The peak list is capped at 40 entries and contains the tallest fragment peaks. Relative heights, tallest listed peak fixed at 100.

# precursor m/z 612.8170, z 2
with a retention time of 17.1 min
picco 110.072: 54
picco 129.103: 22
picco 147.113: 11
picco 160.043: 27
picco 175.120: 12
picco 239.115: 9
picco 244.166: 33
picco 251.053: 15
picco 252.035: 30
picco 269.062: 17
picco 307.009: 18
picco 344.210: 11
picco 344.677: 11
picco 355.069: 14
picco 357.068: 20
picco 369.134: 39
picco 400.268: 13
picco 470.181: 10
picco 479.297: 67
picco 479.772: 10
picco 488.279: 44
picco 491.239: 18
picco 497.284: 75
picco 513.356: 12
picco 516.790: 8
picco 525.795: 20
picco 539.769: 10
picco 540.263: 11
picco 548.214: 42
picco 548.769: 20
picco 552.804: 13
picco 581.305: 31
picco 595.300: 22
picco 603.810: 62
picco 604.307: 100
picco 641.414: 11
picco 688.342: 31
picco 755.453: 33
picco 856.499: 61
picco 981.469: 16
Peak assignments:
110.072  imm H
129.103  y1-H2O
147.113  y1
239.115  int. HT
244.166  y2
369.134  b3
400.268  y3
470.181  b4
488.279  y8-H2O++
491.239  b8++
497.284  y8++
513.356  y4
516.790  y9-H2O++
525.795  y9++
539.769  b9++
603.810  precursor-H2O++
604.307  precursor-NH3++
641.414  y5
755.453  y6
856.499  y7
981.469  b8
Top hit: C[+71.0371]GHTNQLRPK, probability 0.90
Modified residues: propionamide on C1; Elemental formula: C50H85N19O15S; Calculated monoisotopic mass: 1223.6193 Da; Explained intensity: 61%; Protein match: Ubiquitin UbiA (Esi_0095_0039, D8LU48); Species: Ectocarpus siliculosus; Order taken from the database: none

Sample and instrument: Organism(s): Ectocarpus siliculosus. The proteins were cleaved with trypsin. Measured on Q Exactive HF-X (HCD).